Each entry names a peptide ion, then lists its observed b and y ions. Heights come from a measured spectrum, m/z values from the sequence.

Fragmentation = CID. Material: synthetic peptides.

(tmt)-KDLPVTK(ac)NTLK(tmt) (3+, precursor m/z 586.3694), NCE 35
342.218|110[b4²⁺]  352.729|20[y4²⁺]  358.265|50[b1]  376.276|1000[y1]  391.752|80[b5²⁺]  437.782|70[y5²⁺]  442.276|90[b6²⁺]  473.292|240[b2]  488.305|280[y6²⁺]  489.360|450[y2]
527.329|680[b7²⁺]  537.840|20[y7²⁺]  586.376|30[b3]  590.407|20[y3]  634.874|830[b9²⁺]  642.908|60[y9²⁺]  683.429|180[b4]  691.416|750[b10²⁺]  700.422|50[y10²⁺]  704.450|210[y4]
782.497|280[b5]  874.556|20[y5]  883.545|80[b6]  975.604|30[y6]  1053.651|20[b7]

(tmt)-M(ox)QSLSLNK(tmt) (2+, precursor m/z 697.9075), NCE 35
376.276|610[y1]  377.206|400[b1]  402.263|30[y5²⁺]  445.779|40[y6²⁺]  490.319|430[y2]  505.264|360[b2]  509.808|30[y7²⁺]  592.296|250[b3]  603.403|430[y3]  690.435|1000[y4]
705.380|140[b4]  792.412|200[b5]  803.519|340[y5]  890.551|660[y6]  905.496|240[b6]  1018.609|680[y7]  1019.539|540[b7]

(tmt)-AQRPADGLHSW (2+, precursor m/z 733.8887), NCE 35
292.129|30[y2]  301.207|50[b1]  377.232|20[b5²⁺]  429.188|170[y3]  434.746|300[b6²⁺]  463.256|60[b7²⁺]  519.759|20[y9²⁺]  519.798|110[b8²⁺]  542.272|20[y4]  583.789|20[y10²⁺]
585.367|150[b3]  588.328|470[b9²⁺]  599.294|470[y5]  631.844|830[b10²⁺]  682.420|20[b4]  714.321|80[y6]  753.457|40[b5]  785.358|10[y7]  868.484|1000[b6]  882.410|110[y8]
925.505|50[b7]  1038.512|190[y9]  1166.570|30[y10]  1175.648|50[b9]

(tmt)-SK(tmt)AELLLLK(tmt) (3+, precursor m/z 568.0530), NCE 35
317.202|20[b1]  337.734|60[b2²⁺]  373.252|70[b3²⁺]  376.276|380[y1]  437.774|880[b4²⁺]  489.360|600[y2]  494.316|800[b5²⁺]  550.858|900[b6²⁺]  602.444|460[y3]  607.400|1000[b7²⁺]
663.942|340[b8²⁺]  693.478|60[y8²⁺]  715.528|220[y4]  828.612|160[y5]  874.540|20[b4]  957.655|20[y6]  987.624|30[b5]  1028.692|20[y7]  1100.708|30[b6]  1213.792|20[b7]

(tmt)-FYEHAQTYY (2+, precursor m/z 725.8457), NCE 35
345.145|45[y2]  403.705|227[b4²⁺]  439.224|227[b5²⁺]  446.192|68[y3]  503.253|1000[b6²⁺]  540.302|68[b2]  553.777|955[b7²⁺]  574.251|45[y4]  635.309|727[b8²⁺]  645.288|23[y5]
669.345|182[b3]  782.347|45[y6]  806.403|364[b4]  877.441|386[b5]  1005.499|250[b6]  1106.547|45[b7]

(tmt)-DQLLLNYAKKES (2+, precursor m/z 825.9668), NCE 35
345.197|150[b1]  473.256|80[b2]  586.340|130[b3]  644.877|20[b9²⁺]  653.872|10[y11²⁺]  699.424|150[b4]  708.924|40[b10²⁺]  725.383|30[y6]  773.446|1000[b11²⁺]  952.510|180[y8]
1065.594|100[y9]  1160.651|20[b8]  1178.678|40[y10]  1288.746|20[b9]  1306.737|80[y11]

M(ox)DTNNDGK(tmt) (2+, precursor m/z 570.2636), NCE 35
263.070|320[b2]  364.117|90[b3]  376.276|190[y1]  388.709|50[y5²⁺]  433.297|1000[y2]  439.232|110[y6²⁺]  478.160|290[b4]  496.746|100[y7²⁺]  548.324|960[y3]  592.203|120[b5]
662.367|470[y4]  707.230|400[b6]  764.252|10[b7]  776.410|390[y5]  877.458|230[y6]  992.485|90[y7]

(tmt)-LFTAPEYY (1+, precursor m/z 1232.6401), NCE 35
343.254|20[b1]  490.323|230[b2]  571.240|70[y4]  591.370|430[b3]  642.277|20[y5]  662.407|1000[b4]  759.460|30[b5]  888.503|430[b6]  890.393|40[y7]  1051.566|860[b7]

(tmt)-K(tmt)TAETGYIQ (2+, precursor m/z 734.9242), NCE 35
260.160|20[y2]  444.781|60[b4²⁺]  495.305|30[b5²⁺]  523.816|160[b6²⁺]  587.428|30[b1]  605.348|910[b7²⁺]  661.890|1000[b8²⁺]  688.476|10[b2]  710.336|10[y6]  759.513|10[b3]
888.555|40[b4]  989.603|20[b5]  1046.625|20[b6]  1209.688|80[b7]  1322.772|50[b8]